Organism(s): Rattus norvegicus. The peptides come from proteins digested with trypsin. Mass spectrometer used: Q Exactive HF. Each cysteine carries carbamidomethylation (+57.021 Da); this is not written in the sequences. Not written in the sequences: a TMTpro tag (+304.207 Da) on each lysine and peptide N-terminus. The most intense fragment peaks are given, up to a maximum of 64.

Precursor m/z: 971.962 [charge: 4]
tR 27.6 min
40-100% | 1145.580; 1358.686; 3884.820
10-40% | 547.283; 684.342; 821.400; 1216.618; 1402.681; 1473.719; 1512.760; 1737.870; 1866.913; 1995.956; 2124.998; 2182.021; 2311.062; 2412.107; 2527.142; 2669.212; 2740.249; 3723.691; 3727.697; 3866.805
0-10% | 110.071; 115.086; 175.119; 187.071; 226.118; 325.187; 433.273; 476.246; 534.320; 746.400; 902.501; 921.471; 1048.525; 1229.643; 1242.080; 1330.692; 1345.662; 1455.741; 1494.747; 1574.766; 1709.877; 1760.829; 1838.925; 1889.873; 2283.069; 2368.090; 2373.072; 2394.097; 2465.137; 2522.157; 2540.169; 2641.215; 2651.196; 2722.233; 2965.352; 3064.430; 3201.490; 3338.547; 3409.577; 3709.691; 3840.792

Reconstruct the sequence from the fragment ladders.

The precursor m/z of 971.962 at charge 4+ translates to a neutral mass of 3883.819 Da.

The y ladder begins at 19.018 (water plus a proton) and is read from the C-terminus:
y1 175.119: +156.101 = R
y ion 476.246: +301.127 = residues not identified by this step
y ion 547.283: +71.037 = A
y ion 684.342: +137.059 = H
y ion 821.400: +137.058 = H
y ion 1048.525: +227.125 = a gap that fits A + R, or L/I + N, or Q + V (order open)
y ion 1145.580: +97.055 = P
y ion 1216.618: +71.038 = A
y ion 1345.662: +129.044 = E
y ion 1402.681: +57.019 = G
y ion 1473.719: +71.038 = A
y ion 1574.766: +101.047 = T
y ion 1760.829: +186.063 = a gap that fits W, or A + D, or E + G (order open)
y ion 1889.873: +129.044 = E
y ion 2373.072: +483.199 = residues not identified by this step
y ion 2527.142: +154.070 = a gap that fits G + P (order open)
Mass difference, last y ion to MH+: 1357.68 = residues not identified by this step

b ladder, read from the N-terminal end, beginning with a proton (1.007):
b1 433.273: +432.266 = Q with the terminal +304.21
b2 534.320: +101.047 = T
b4 746.400: +212.080 = a gap that fits D + P (order open)
b5 902.501: +156.101 = R
b ion 1229.643: +327.142 = residues not identified by this step
b ion 1358.686: +129.043 = E
b ion 1455.741: +97.055 = P
b ion 1512.760: +57.019 = G
b ion 1737.870: +225.110 = a gap that fits P + Q (order open)
b ion 1866.913: +129.043 = E
b ion 1995.956: +129.043 = E
b ion 2124.998: +129.042 = E
b ion 2182.021: +57.023 = G
b ion 2311.062: +129.041 = E
b ion 2412.107: +101.045 = T
b ion 2540.169: +128.062 = a gap that fits Q, or A + G (order open)
b ion 2669.212: +129.043 = E
b ion 2740.249: +71.037 = A
b ion 2965.352: +225.103 = a gap that fits P + Q (order open)
b ion 3064.430: +99.078 = V
b ion 3201.490: +137.060 = H
b ion 3338.547: +137.057 = H
b ion 3409.577: +71.030 = A

Given the precursor mass, the b ion at 2965.352 and the y ion at 1048.525 break bonds that are 128.04 apart: Q

What the steps support is QT<gap 212.080>R<gap 327.142>EPG<gap 225.110>EEEGETAGEAPQVHHA<gap 301.127>R; they leave the rest open.

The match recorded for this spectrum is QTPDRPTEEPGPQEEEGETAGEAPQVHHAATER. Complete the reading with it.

212.080 = PD (calculated 212.080)
327.142 = PTE (calculated 327.143)
225.110 = PQ (calculated 225.111)
301.127 = ATE (calculated 301.127)
The whole peptide comes to 3883.817 Da, against 3883.819 measured.

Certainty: 99%
Labelled peaks: y1 (175.119); y4 (476.246); y5 (547.283); y6 (684.342); y7 (821.400); y9 (1048.525); y10 (1145.580); y11 (1216.618); y12 (1345.662); y13 (1402.681); y14 (1473.719); y15 (1574.766); y17 (1760.829); y18 (1889.873); y22 (2373.072); y24 (2527.142); b1 (433.273); b2 (534.320); b4 (746.400); b5 (902.501); b8 (1229.643); b9 (1358.686); b10 (1455.741); b11 (1512.760); b13 (1737.870); b14 (1866.913); b15 (1995.956); b16 (2124.998); b17 (2182.021); b18 (2311.062); b19 (2412.107); b20++ (1242.080); b21 (2540.169); b22 (2669.212); b23 (2740.249); b25 (2965.352); b26 (3064.430); b27 (3201.490); b28 (3338.547); b29 (3409.577); b11-H2O (1494.747); b19-H2O (2394.097); b20-H2O (2465.137); b21-H2O (2522.157); b22-H2O (2651.196); b23-H2O (2722.233); a9 (1330.692); a13 (1709.877); a14 (1838.925); a18 (2283.069); a22 (2641.215); prec (3884.820); int. EG (187.071); int. PQ (226.118); int. PQV (325.187); H immonium (110.071)